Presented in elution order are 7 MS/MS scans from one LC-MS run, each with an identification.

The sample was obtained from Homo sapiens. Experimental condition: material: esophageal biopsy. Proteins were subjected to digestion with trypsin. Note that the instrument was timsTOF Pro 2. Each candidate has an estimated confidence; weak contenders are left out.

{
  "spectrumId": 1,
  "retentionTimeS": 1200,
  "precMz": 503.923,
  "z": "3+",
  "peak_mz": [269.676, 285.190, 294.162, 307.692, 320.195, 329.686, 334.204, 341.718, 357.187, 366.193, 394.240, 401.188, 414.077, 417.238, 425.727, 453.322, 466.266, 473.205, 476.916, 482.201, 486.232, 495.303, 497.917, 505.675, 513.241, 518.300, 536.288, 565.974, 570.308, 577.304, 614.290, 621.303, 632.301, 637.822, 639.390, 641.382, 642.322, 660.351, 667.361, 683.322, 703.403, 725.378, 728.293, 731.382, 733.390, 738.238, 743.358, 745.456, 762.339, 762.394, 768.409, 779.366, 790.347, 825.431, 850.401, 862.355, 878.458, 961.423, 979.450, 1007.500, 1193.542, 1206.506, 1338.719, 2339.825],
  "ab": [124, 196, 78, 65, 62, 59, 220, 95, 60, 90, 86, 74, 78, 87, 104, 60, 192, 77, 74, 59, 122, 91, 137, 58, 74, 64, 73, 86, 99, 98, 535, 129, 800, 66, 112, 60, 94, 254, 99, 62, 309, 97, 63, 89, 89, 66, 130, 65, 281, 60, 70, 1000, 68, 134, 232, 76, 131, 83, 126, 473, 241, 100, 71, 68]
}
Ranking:
1. RKVM[+15.9949]EAFEQAER | very likely
Explained intensity: 46%
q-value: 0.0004
Source protein: 2-oxoisovalerate dehydrogenase subunit alpha, mitochondrial (BCKDHA, P12694)
Species: Homo sapiens
Measured neutral mass: 1508.747 Da
Order not fixed by the main ion series: R1-M4, Q9-R12
Annotation: 357.187 = y3-H2O, 486.232 = y4-NH3, 497.917 = prec-H2O^3, 614.290 = y5-H2O, 632.301 = y5, 660.351 = b5, 731.382 = b6, 762.339 = y6-NH3, 779.366 = y6, 850.401 = y7, 878.458 = b7, 979.450 = y8, 1007.500 = b8

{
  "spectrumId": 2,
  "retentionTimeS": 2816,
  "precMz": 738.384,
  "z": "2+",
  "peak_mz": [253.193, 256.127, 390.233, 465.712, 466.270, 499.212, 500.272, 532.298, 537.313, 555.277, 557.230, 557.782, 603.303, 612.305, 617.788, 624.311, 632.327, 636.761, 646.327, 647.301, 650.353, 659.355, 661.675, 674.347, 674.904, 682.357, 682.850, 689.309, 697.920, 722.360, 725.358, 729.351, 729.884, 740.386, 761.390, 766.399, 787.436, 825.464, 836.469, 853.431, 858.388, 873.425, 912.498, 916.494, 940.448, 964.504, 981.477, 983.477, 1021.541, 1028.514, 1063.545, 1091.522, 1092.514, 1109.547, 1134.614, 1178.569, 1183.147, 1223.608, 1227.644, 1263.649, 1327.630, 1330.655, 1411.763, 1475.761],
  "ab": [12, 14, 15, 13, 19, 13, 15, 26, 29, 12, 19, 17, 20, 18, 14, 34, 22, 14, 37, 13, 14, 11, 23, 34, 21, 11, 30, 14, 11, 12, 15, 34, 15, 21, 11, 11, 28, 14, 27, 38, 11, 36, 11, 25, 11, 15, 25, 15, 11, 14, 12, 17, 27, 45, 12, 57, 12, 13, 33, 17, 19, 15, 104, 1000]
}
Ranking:
1. LALDM[+15.9949]EIHAYRK | very likely
Explained intensity: 53%
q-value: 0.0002
Source protein: Prelamin-A/C (LMNA, P02545)
Species: Homo sapiens
Measured neutral mass: 1474.753 Da
Order not fixed by the main ion series: L1-A2, I7-H8, Y10-K12
Annotation: 466.270 = y3, 537.313 = y4, 646.327 = y10^2, 689.309 = b6, 729.884 = prec-NH3^2, 916.494 = y7, 1063.545 = y8, 1178.569 = y9, 1227.644 = y10-CH4SO, 1475.761 = prec

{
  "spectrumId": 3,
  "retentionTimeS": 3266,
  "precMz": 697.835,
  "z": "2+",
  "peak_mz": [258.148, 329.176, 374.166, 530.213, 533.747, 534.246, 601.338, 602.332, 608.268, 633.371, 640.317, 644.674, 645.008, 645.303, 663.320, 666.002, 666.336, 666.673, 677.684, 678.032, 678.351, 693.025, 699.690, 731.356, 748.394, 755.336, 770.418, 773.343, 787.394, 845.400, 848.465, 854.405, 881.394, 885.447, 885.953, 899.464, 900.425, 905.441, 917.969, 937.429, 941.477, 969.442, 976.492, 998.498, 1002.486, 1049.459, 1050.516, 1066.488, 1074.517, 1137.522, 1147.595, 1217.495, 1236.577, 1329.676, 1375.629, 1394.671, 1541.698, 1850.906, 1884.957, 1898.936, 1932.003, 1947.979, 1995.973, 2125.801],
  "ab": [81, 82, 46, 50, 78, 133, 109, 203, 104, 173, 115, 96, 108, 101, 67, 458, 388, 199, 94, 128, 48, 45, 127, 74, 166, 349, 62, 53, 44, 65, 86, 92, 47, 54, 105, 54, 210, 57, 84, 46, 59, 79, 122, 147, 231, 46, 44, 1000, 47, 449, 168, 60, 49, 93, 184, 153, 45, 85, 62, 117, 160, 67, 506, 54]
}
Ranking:
1. TGVAPDVFAENM[+15.9949]K | near certain
Explained intensity: 31%
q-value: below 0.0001
Source protein: Hydroxymethylglutaryl-CoA synthase, cytoplasmic (HMGCS1, Q01581)
Species: Homo sapiens
Measured neutral mass: 1393.655 Da
Order not fixed by the main ion series: T1-G2, A9-K13
Annotation: 258.148 = b3, 329.176 = b4, 533.747 = y9^2, 608.268 = y5, 755.336 = y6, 787.394 = b8, 854.405 = y7, 969.442 = y8, 1002.486 = y9-CH4SO, 1049.459 = y9-NH3, 1066.488 = y9, 1137.522 = y10, 1236.577 = y11

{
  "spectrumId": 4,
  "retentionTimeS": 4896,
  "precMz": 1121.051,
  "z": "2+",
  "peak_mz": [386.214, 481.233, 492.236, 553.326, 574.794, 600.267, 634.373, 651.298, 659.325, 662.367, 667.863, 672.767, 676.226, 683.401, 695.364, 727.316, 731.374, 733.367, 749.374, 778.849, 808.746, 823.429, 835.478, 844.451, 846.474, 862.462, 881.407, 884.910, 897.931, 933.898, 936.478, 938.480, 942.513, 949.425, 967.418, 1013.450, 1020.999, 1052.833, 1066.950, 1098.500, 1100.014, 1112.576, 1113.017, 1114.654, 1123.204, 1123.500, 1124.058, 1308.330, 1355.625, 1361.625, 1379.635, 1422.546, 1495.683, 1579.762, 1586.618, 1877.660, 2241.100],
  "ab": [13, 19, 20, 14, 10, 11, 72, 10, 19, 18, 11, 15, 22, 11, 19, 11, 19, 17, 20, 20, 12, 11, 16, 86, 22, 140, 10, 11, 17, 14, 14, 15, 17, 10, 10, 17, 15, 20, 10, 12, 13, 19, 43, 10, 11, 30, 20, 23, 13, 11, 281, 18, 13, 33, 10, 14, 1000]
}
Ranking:
1. ISGLQYSIPDTENQTLNYGK | very likely
Explained intensity: 69%
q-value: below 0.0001
Source protein: Sickle tail protein homolog (KIAA1217, Q5T5P2)
Species: Homo sapiens
Measured neutral mass: 2240.087 Da
Order not fixed by the main ion series: I1-S2, G3-Y6, P9-N13, T15-L16, N17-K20
Annotation: 481.233 = y4, 695.364 = y6, 731.374 = b7-H2O, 749.374 = b7, 823.429 = y7, 844.451 = b8-H2O, 862.462 = b8, 1020.999 = y18^2, 1361.625 = y12-H2O, 1379.635 = y12, 1579.762 = y14, 2241.100 = prec

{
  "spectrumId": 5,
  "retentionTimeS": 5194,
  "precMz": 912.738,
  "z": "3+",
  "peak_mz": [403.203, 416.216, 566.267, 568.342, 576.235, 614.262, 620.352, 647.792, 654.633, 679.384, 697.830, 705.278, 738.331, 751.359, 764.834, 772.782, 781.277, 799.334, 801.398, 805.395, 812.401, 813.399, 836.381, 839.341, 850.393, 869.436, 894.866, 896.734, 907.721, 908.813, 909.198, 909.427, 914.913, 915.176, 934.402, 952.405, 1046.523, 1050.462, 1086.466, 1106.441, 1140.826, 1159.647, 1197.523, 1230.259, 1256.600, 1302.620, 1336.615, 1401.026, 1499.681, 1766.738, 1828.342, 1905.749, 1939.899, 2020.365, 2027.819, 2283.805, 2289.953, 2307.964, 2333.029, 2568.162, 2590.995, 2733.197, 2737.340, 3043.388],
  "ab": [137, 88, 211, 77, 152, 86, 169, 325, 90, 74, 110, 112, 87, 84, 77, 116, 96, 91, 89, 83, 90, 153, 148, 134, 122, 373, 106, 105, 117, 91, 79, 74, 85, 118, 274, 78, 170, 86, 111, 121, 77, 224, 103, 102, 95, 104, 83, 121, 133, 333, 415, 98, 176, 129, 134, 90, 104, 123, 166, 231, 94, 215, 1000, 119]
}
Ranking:
1. NM[+15.9949]KDEGFNITAGVDEETGFVYGGNR | very likely
Explained intensity: 21%
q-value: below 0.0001
Source protein: Glycogen debranching enzyme (AGL, P35573)
Species: Homo sapiens
Measured neutral mass: 2735.192 Da
Order not fixed by the main ion series: N1-I9, T10-A11, V13-E16, F19-V20, G22-R25
Annotation: 403.203 = y4, 566.267 = y5, 647.792 = b12^2, 812.401 = y7, 836.381 = y16^2, 869.436 = y8, 934.402 = b17^2, 1499.681 = y14, 1766.738 = b16

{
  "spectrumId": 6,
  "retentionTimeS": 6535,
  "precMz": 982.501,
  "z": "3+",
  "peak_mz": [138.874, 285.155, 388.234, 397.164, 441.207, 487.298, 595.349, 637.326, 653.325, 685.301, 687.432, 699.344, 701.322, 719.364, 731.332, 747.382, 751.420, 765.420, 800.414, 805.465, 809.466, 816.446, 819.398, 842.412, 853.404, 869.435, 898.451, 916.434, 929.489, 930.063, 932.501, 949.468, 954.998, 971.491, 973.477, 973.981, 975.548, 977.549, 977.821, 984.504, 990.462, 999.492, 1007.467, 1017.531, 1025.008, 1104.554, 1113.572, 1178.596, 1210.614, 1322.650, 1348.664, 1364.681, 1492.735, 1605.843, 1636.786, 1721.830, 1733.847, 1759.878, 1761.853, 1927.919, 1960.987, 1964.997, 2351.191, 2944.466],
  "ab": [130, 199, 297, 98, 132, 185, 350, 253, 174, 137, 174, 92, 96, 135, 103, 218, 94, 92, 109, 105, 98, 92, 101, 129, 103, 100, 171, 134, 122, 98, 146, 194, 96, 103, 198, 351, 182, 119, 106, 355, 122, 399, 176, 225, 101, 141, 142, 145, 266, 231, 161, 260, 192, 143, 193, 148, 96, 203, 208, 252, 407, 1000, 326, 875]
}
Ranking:
1. IDGPVISESTPIAETIM[+15.9949]ASSNESLVVNR | very likely
Explained intensity: 22%
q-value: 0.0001
Source protein: Lamina-associated polypeptide 2, isoforms beta/gamma (TMPO, P42167)
Species: Homo sapiens
Measured neutral mass: 2944.481 Da
Order not fixed by the main ion series: I1-I6, S7-S9, P11-I16, M17-A18, S20-N21, E22-L24, V26-R28
Annotation: 388.234 = y3, 487.298 = y4, 595.349 = b6, 816.446 = y7, 898.451 = b9, 973.981 = y18^2, 999.492 = b10, 1017.531 = y9, 1104.554 = y10, 1322.650 = y12, 1492.735 = b15-H2O, 1605.843 = b16-H2O

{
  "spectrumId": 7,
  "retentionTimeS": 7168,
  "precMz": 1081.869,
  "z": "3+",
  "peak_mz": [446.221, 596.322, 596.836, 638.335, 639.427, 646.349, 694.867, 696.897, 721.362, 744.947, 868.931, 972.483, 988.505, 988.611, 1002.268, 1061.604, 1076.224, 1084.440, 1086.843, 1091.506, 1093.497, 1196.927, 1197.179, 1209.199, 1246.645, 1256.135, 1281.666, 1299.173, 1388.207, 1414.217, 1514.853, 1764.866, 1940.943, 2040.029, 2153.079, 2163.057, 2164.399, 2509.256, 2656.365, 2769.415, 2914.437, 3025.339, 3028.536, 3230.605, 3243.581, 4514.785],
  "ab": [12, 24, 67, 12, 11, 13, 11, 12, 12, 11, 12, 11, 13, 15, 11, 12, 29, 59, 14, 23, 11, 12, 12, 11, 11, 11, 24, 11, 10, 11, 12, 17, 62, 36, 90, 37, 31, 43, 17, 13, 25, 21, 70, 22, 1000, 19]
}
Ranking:
1. SELSGNFEQVIVGM[+15.9949]M[+15.9949]TPTVLYDVQELRR | very likely
Explained intensity: 66%
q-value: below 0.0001
Source protein: Annexin A4 (ANXA4, P09525)
Species: Homo sapiens
Measured neutral mass: 3242.585 Da
Order not fixed by the main ion series: S1-L3, G5-N6, E8-V10, G13-V19, L20-R28
Annotation: 596.322 = y9^2, 1091.506 = b10, 1246.645 = y21-NH3^2, 1414.217 = y24^2, 1940.943 = y16, 2040.029 = y17, 2153.079 = y18, 2509.256 = y21, 2656.365 = y22, 2914.437 = y25, 3243.581 = prec